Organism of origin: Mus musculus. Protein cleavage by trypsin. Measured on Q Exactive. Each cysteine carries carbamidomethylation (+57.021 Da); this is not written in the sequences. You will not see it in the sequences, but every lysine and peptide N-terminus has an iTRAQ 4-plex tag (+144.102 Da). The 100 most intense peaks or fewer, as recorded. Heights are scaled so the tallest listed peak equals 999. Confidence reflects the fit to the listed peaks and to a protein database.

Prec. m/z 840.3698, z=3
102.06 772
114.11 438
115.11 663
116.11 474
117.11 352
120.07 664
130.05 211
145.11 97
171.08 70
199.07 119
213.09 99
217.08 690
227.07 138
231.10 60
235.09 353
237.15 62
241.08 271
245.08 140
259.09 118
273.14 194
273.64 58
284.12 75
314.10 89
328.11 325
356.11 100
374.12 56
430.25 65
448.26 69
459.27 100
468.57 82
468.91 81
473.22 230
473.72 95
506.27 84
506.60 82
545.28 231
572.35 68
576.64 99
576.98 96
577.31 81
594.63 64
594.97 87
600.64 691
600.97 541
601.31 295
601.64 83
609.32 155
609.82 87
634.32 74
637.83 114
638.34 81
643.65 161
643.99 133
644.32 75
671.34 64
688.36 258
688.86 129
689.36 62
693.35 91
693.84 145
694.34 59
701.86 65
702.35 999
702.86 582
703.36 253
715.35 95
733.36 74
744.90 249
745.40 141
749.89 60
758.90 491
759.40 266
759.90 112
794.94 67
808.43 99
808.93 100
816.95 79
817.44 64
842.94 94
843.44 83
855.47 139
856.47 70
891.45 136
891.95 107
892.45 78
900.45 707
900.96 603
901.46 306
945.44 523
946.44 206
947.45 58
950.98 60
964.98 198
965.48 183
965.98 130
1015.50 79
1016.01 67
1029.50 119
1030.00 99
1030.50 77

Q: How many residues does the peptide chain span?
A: Length: 19 residues.

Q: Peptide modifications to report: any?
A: Yes, this peptide has phosphorylation on S13.

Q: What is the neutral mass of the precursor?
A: The neutral mass is 2518.088 Da, from (m/z − 1.00728) × 3.

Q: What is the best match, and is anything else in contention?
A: ERDTSPDKGELVS[+79.9663]DEEEDT
Assignment confidence: 0.99

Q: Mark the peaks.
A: b10 2+ (702.35), y1-H2O (102.06), b14-H3PO4 2+ (900.45), y2-H2O (217.08), y1 (120.07), reporter (115.11), b14-H3PO4 2+ isotope (900.96), b10 2+ isotope (702.86), b7 (945.44), b11 2+ (758.90), reporter (116.11), reporter (114.11), y2 (235.09), reporter (117.11), b14-H3PO4 2+ 2nd isotope (901.46), internal EE-H2O (241.08), b11 2+ isotope (759.40), b10 2+ 2nd isotope (703.36), b3 (545.28), b7 2+ (473.22), b7 isotope (946.44), b15-H3PO4 2+ (964.98), b3 2+ (273.14), b15-H3PO4 2+ isotope (965.48), b8 2+ (609.32), b10-NH3 2+ (693.84), internal DE (245.08), internal DE-H2O (227.07), b15-H3PO4 2+ 2nd isotope (965.98), b16-H3PO4 2+ (1029.50), internal EE (259.09), b9 2+ (637.83), b11 2+ 2nd isotope (759.90), internal DEE-H2O (356.11), internal KGE (459.27), b12 2+ isotope (808.93), internal PD (213.09), b12 2+ (808.43), b16-H3PO4 2+ isotope (1030.00), intact tag (145.11), b7 2+ isotope (473.72), b5-H2O (715.35), b13-H3PO4 2+ (842.94), b10-H2O 2+ (693.35), b8 2+ isotope (609.82), b13-H3PO4 2+ isotope (843.44), b9 2+ isotope (638.34), b16-H3PO4 2+ 2nd isotope (1030.50), b5 (733.36), internal KGEL (572.35), b2 (430.25), b11-H2O 2+ (749.89), internal EE-CO (231.10), b10-NH3 2+ isotope (694.34), b7 2nd isotope (947.45), b3 2+ isotope (273.64), internal DEE (374.12)

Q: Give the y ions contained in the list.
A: y1 and y2.

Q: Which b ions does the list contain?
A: b2, b3, b5, b7, b8, b9, b10, b11 and b12.

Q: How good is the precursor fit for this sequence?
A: The expected m/z is 840.3686, making the error +1.4 ppm.

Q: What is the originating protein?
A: TBC1 domain family member 2B (Tbc1d2b, Q3U0J8), residues 947 to 965.